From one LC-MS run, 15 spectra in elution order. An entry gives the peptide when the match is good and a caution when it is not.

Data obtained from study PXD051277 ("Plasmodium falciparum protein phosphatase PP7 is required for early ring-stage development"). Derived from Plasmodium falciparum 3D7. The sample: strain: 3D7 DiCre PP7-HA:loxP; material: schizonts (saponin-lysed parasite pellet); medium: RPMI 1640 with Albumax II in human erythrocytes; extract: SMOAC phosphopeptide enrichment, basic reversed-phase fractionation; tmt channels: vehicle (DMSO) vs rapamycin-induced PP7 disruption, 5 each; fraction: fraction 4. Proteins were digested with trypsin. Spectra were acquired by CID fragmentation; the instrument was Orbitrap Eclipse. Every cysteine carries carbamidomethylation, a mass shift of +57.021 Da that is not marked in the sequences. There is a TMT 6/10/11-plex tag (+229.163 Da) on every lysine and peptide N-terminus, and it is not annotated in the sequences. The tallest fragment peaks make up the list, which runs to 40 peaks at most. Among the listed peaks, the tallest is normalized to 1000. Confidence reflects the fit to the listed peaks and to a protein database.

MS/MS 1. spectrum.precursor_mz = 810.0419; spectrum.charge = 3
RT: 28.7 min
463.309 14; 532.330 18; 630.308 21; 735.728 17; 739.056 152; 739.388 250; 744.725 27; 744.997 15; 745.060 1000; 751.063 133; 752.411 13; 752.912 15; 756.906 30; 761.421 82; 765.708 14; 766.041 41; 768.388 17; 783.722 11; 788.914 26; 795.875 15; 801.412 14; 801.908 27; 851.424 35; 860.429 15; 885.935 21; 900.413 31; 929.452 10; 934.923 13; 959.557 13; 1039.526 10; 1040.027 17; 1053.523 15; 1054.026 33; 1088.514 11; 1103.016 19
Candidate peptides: unknown

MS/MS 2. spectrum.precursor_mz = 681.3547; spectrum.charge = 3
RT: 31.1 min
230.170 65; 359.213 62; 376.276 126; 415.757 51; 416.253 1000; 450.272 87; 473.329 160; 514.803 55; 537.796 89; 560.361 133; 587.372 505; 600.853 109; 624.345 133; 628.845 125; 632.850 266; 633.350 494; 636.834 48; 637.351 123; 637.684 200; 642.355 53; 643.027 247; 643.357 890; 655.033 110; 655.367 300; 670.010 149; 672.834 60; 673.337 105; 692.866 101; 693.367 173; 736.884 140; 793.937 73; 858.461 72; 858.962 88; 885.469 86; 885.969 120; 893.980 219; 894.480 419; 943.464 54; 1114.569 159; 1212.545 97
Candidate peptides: {"EKNNETNS(ph)PNK": "about even, 40%"}
Matched peaks:
y1+ +K	376.276
y3+ +PN	587.372
y8+	1212.545
b1+ +E	359.213
b3++ +KN	415.757
y8-H3PO4+	1114.569
tag ion	230.170

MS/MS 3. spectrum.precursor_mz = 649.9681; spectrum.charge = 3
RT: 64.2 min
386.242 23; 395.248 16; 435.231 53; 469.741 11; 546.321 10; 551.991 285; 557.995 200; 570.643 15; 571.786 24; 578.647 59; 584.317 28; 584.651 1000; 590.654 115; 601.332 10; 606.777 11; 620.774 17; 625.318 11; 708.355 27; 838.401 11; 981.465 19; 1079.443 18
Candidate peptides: none found

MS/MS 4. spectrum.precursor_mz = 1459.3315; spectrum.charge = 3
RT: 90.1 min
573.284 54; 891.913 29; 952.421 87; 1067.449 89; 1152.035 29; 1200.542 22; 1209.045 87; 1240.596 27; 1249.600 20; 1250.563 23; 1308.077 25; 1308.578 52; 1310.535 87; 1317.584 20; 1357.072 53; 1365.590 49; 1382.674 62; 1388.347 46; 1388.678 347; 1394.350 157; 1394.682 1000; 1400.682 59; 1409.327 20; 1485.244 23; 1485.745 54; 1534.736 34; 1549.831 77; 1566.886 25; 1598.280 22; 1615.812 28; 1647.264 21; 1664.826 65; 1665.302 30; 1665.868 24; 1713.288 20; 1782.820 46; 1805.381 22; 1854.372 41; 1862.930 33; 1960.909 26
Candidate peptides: no confident match

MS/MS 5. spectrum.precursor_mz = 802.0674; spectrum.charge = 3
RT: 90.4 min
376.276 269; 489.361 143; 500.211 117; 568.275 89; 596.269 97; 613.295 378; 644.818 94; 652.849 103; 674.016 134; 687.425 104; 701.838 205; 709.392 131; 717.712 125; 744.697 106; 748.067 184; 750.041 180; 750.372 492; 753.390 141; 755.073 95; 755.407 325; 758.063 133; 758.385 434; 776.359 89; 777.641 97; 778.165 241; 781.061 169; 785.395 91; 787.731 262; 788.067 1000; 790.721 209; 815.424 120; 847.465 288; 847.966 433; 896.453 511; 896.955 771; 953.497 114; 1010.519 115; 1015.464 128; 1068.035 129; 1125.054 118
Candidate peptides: no reliable match

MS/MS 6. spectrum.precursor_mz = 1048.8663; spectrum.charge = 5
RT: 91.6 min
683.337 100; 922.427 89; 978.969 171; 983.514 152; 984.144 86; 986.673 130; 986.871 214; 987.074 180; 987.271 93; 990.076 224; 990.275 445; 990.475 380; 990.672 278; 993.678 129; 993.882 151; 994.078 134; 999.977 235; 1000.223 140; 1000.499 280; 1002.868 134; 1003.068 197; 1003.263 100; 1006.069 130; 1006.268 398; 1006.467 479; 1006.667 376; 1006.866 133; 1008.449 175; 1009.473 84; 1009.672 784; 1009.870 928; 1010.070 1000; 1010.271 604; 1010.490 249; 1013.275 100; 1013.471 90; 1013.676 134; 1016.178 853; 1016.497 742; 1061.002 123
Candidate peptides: no confident match

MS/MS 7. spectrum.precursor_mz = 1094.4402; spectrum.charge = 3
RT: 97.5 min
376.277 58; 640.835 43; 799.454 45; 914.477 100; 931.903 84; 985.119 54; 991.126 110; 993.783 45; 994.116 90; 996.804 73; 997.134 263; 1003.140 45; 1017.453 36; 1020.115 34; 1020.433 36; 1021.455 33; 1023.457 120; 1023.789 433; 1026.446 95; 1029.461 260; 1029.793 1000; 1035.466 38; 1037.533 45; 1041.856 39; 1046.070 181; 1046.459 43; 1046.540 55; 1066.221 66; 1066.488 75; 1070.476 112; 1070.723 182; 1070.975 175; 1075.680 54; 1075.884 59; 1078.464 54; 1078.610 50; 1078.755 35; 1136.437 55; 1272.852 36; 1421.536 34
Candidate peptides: {"DDEQSEDSNYDECEAS(ph)PYFEGEK": "about even, 50%"}
Matched peaks:
y1+ +K	376.277

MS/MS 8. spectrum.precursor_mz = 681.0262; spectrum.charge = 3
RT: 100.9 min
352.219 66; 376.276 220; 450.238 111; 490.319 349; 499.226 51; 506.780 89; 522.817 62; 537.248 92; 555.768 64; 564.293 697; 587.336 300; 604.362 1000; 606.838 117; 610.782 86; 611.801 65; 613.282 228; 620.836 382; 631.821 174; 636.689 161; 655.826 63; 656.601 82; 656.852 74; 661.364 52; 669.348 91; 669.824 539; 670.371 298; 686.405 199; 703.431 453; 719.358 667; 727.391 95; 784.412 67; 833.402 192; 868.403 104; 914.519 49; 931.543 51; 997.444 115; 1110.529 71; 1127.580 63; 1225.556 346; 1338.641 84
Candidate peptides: {"NIS(ph)NEEIILDNTK": "less likely, 20%", "NISNEEIILDNT(ph)K": "less likely, 10%"}
Matched peaks, taking the likeliest candidate:
y1+ +K	376.276

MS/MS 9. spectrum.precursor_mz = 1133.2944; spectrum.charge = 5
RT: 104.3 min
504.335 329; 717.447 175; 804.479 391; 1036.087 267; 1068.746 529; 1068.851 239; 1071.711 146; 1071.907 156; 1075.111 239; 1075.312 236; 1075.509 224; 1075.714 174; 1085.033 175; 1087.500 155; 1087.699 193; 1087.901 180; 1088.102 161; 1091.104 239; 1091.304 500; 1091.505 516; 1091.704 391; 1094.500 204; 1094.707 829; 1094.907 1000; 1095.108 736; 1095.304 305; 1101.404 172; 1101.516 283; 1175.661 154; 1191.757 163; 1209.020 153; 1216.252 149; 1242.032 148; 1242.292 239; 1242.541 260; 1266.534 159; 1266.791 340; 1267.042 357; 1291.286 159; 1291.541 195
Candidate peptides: no confident match

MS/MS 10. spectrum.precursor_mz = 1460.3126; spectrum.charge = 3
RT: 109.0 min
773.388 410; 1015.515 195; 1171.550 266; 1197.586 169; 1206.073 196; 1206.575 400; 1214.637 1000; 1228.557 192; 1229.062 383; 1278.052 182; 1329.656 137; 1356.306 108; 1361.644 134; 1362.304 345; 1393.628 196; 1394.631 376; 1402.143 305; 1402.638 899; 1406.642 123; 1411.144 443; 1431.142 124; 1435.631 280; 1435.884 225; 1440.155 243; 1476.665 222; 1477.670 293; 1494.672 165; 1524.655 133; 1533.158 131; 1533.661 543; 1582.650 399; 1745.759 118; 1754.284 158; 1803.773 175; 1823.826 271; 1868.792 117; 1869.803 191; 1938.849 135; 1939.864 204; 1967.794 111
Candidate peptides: none found

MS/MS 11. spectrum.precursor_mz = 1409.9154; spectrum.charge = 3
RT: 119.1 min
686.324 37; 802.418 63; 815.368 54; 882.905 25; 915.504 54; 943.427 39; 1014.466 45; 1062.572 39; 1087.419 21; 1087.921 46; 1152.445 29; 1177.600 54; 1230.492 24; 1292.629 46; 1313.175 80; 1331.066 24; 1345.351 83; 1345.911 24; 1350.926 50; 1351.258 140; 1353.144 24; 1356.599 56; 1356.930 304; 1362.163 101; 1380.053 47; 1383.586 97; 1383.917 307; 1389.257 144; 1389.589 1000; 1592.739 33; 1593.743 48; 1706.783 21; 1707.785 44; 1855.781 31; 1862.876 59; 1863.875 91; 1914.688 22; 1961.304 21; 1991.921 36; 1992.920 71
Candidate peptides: unassigned

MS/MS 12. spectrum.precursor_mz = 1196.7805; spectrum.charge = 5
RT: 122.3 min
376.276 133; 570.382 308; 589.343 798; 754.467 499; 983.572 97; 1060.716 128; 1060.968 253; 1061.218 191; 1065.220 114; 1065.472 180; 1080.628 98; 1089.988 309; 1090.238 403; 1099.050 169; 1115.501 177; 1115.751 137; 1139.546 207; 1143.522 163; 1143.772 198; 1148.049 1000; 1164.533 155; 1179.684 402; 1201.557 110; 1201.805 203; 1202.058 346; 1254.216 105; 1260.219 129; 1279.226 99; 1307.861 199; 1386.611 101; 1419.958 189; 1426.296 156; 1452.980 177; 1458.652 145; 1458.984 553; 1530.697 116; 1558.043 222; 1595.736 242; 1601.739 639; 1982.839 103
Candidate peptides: no reliable match

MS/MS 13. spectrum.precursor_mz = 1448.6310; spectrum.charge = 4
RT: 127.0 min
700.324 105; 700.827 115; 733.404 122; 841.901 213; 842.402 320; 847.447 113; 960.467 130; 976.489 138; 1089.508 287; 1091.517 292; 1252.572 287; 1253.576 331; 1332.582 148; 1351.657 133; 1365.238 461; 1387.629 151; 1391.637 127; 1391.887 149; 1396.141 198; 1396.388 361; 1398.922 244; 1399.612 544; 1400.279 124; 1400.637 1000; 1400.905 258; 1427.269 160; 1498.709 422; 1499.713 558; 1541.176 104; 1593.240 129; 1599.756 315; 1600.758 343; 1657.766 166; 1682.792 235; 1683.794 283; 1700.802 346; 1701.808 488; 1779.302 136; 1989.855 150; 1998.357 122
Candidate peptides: not identified

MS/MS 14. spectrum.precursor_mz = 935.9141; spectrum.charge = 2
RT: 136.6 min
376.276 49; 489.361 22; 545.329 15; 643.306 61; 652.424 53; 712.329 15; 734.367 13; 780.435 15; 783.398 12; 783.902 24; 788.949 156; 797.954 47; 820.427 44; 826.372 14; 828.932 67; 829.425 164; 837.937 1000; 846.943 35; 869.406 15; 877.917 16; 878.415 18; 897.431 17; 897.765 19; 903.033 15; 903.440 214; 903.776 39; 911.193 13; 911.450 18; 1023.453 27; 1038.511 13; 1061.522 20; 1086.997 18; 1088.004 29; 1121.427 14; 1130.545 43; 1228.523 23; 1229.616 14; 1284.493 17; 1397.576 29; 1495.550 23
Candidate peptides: unknown

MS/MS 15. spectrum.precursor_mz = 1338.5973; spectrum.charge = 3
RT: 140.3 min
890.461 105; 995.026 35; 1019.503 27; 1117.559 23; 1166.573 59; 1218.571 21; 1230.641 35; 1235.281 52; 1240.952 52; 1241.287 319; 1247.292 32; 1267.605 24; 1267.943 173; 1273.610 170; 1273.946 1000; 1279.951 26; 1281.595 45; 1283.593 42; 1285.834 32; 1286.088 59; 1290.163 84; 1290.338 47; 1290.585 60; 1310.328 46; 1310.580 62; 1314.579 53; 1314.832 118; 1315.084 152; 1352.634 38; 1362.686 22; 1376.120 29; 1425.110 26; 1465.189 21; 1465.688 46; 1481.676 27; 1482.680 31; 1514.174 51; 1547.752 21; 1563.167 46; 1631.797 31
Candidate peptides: no peptide assigned